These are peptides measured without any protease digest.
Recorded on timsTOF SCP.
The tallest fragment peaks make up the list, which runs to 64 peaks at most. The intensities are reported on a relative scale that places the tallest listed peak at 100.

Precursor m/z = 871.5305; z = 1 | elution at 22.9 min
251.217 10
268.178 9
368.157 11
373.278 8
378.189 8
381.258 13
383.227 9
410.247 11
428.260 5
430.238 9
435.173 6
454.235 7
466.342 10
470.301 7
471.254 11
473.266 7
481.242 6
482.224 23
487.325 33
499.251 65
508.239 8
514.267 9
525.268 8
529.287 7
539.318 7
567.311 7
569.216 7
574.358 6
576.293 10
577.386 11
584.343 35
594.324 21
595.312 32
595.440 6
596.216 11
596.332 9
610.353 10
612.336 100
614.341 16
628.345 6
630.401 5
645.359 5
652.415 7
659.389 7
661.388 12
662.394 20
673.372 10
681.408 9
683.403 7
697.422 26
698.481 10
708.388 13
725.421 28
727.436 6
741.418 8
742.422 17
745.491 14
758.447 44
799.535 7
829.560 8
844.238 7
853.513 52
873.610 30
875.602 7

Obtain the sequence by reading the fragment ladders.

The precursor at m/z 871.5305, charge 1+, has a neutral mass of 870.523 Da.

y ladder from the C-terminus, baseline water + proton = 19.018:
y ion 373.278: +354.260 = a gap (residues unknown)
y ion 487.325: +114.047 = N
y ion 574.358: +87.033 = S
y ion 661.388: +87.030 = S
y ion 758.447: +97.059 = P
Last y ion to MH+: 113.08 = L/I

b ladder as read from the N-terminus, with a proton (1.007) as the base:
b ion 499.251: +498.244 = a gap (residues unknown)
b ion 612.336: +113.085 = L/I
b ion 725.421: +113.085 = L/I
Gap between the last b ion and the whole peptide (MH+, less water): 128.10 = K

Spectrum assigned to LPSSNLLK (calc. 870.517 Da). Note that the steps do not separate L from I.

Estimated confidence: 0.98
Fragment assignments:
mz,ion
612.336,b_6
499.251,b_5
853.513,precursor-H2O
758.447,y_7
584.343,a_6
487.325,y_4
595.312,b_6-NH3
725.421,b_7
697.422,a_7
482.224,b_5-NH3
594.324,b_6-H2O
708.388,b_7-NH3
661.388,y_6
471.254,a_5
741.418,y_7-NH3
373.278,y_3
470.301,y_4-NH3
574.358,y_5
481.242,b_5-H2O